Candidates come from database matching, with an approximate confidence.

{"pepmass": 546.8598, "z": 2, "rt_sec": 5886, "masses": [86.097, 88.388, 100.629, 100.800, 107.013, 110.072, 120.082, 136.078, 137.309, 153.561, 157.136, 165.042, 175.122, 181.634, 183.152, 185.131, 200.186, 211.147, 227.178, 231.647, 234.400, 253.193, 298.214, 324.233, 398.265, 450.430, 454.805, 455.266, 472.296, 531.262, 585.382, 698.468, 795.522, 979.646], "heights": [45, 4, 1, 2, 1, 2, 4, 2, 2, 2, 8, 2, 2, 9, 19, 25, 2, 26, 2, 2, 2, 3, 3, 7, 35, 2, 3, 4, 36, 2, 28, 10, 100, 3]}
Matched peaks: 175.122 = y1 +R; 472.296 = y4 +PTV; 585.382 = y5 +I; 698.468 = y6 +I; 795.522 = y7 +P; 398.265 = y7++; 454.805 = y8++ +I; 979.646 = y9 +A; 185.131 = b2 +LA; 298.214 = b3 +I; 455.266 = y4-NH3; 157.136 = a2; 183.152 = internal IP-CO; 211.147 = internal IP; 227.178 = internal II; 324.233 = internal IPI; 86.097 = L/I immonium
Leading candidate: LAIPIIPTVR
Conf.: 0.99
Explained intensity: 89%
Bond coverage: 7 of 9
Precursor neutral mass: 1091.705 Da
Residues whose order the peaks leave open: P7-V9

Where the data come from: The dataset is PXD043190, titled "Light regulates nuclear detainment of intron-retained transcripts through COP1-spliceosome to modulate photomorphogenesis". Taxon: Arabidopsis thaliana. Experimental condition: genotype: DCS1 overexpression (YFP tag); treatment: immunoprecipitation bait DCS1 (YFP tag). Digestion protease: trypsin. How were the spectra acquired? On Orbitrap Fusion, using HCD.